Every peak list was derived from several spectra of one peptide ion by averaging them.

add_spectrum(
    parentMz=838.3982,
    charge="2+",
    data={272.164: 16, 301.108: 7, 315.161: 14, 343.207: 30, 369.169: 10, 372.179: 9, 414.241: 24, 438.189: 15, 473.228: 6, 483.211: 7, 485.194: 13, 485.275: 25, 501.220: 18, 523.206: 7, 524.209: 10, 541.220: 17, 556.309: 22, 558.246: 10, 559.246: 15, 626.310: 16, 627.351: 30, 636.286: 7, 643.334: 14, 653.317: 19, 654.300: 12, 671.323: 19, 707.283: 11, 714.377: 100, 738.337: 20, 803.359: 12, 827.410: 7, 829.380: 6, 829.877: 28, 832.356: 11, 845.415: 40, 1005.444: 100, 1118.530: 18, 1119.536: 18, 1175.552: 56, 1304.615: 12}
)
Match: SLNGEGLC[Carbamidomethyl]MSAAAAAPR
Confidence: confident
Calculated monoisotopic mass: 1674.7818 Da
Matched intensity: 85%
Bonds covered: 14 of 16
Order taken from the database: S1-L2, P16-R17
Assigned peaks: 272.164 y2, 343.207 y3, 414.241 y4, 485.275 y5, 556.309 y6, 627.351 y7, 714.377 y8, 845.415 y9, 1005.444 y10, 1118.530 y11, 1175.552 y12, 1304.615 y13, 738.337 y15++, 315.161 b3, 372.179 b4, 501.220 b5, 558.246 b6, 671.323 b7, 827.410 y9-H2O, 483.211 b5-H2O, 541.220 b6-NH3, 653.317 b7-H2O, 654.300 b7-NH3, 473.228 a5, 643.334 a7, 829.380 precursor-H2O++, 829.877 precursor-NH3++, 301.108 internal NGE, 1119.536 y11 iso1

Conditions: The sample was taken from Zea mays. Fragmentation technique: CID.